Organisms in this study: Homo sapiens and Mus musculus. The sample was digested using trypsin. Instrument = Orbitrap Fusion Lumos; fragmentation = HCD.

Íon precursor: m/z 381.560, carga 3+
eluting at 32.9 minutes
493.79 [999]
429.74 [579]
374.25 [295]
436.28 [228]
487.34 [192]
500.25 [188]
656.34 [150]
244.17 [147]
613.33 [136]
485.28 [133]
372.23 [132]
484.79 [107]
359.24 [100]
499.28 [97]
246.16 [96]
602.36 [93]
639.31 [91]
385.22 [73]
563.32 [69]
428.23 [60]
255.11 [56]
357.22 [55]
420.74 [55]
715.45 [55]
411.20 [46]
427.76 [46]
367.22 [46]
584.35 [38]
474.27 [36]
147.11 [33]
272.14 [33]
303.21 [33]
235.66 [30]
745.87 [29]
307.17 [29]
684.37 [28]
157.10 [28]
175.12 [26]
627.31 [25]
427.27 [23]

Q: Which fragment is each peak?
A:
y_8++ 493.79
y_3+ 374.25
y_7++ 436.28
y_4+ 487.34
int DRLD 500.25
b_5+ 656.34
y_4++ 244.17
y_8-NH3++ 485.28
y_8-H2O++ 484.79
y_5+ 602.36
b_5-NH3+ 639.31
int DRL 385.22
b_3+ 428.23
y_3-NH3+ 357.22
y_6+ 715.45
b_3-NH3+ 411.20
y_7-NH3++ 427.76
y_5-H2O+ 584.35
y_1+ 147.11
int DR 272.14
y_2+ 303.21
y_4-NH3++ 235.66
b_1+ 157.10
y_7-H2O++ 427.27

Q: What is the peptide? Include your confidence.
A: (+43.01)-LDRLDLARK
Certainty: fairly confident
Other candidates: none close

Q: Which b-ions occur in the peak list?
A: b1, b3 and b5.